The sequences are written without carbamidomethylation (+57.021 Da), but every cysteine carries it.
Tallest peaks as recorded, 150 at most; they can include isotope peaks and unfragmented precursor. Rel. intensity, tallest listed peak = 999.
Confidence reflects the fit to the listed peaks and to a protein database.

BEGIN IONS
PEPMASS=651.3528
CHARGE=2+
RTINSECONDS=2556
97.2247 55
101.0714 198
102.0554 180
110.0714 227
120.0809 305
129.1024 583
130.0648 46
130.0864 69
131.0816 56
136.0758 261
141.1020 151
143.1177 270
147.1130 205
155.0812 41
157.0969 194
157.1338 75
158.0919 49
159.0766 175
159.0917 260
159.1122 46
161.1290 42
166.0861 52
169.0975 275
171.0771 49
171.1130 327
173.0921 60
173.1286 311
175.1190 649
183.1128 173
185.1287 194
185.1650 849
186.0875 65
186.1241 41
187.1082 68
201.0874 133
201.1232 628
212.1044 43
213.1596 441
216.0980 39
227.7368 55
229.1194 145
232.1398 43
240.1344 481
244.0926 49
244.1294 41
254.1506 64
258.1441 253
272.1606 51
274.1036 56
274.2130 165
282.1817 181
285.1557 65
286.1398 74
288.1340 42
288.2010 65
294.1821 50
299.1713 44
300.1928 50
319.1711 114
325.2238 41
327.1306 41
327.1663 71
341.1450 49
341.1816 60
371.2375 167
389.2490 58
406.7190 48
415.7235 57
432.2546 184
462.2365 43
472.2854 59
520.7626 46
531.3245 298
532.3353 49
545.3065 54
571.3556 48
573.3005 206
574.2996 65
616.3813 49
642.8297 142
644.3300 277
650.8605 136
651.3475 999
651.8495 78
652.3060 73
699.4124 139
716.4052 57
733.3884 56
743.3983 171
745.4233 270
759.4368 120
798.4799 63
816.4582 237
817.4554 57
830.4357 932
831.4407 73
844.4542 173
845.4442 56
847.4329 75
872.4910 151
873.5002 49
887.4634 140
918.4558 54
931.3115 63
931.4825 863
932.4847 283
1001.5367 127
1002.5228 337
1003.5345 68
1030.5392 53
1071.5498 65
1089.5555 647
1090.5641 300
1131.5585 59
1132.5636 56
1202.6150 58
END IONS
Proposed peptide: VLSADATVEQIR
ID confidence: 0.90
Modifications: none
Chemical formula: C55H96N16O20
Monoisotopic mass: 1300.6987 Da
Intensity explained: 31%
Protein match: Uncharacterized protein (MXAN_5484, Q1D146)
Protein's organism: Myxococcus xanthus
Observed mass: 1300.691 Da
Order taken from the database: V1-L2, T7-V8, E9-Q10
Identified fragments: 101.0714 [imm Q], 102.0554 [imm E], 158.0919 [y1-NH3], 175.1190 [y1], 185.1650 [a2], 213.1596 [b2], 254.1506 [internal-LSA-H2O], 272.1606 [internal-LSA], 274.1036 [internal-SAD], 282.1817 [b3-H2O], 288.2010 [y2], 300.1928 [b3], 545.3065 [y4], 745.4233 [y6], 816.4582 [y7], 817.4554 [y7 M+1], 931.4825 [y8], 932.4847 [y8 M+1], 1002.5228 [y9], 1003.5345 [y9 M+1], 1071.5498 [y10-H2O], 1089.5555 [y10], 1090.5641 [y10 M+1]

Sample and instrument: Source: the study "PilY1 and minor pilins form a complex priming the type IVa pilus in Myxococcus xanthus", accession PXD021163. Sample species: Myxococcus xanthus DK 1622. Recorded for this sample: strain: DK1622 derivative. Protein digestion was performed with trypsin. Which instrument? Q Exactive.